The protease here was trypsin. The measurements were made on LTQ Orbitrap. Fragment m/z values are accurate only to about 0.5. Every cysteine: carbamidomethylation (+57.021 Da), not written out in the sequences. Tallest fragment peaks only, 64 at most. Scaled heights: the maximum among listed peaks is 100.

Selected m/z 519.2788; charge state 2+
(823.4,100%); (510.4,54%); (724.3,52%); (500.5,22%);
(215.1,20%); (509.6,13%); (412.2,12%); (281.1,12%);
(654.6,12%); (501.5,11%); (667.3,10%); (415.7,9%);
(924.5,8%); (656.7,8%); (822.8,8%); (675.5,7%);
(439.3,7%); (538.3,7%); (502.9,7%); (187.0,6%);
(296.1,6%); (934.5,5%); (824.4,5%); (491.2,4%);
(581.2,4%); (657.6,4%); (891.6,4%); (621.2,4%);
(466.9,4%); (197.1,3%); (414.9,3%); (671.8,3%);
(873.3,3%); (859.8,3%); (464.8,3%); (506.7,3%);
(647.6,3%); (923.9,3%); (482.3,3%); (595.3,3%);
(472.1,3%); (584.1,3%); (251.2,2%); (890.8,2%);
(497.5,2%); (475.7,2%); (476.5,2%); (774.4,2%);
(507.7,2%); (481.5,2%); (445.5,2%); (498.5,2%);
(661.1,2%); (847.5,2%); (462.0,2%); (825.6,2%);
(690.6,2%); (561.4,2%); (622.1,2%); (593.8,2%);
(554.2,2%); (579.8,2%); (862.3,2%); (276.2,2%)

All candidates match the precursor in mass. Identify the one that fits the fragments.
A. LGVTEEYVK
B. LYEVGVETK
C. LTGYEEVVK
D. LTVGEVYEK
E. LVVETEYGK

Candidate D. Ion types: b and y; matched: 5 for A, 4 for B, 5 for C, 11 for D and 4 for E.

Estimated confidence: 0.99
Ion assignments:
mz,ion
823.4,y7
510.4,precursor-H2O++
724.3,y6
500.5,b5
215.1,b2
412.2,y7++
667.3,y5
924.5,y8
439.3,y3
538.3,y4
824.4,y7 isotope
197.1,b2-H2O
482.3,b5-H2O
276.2,y2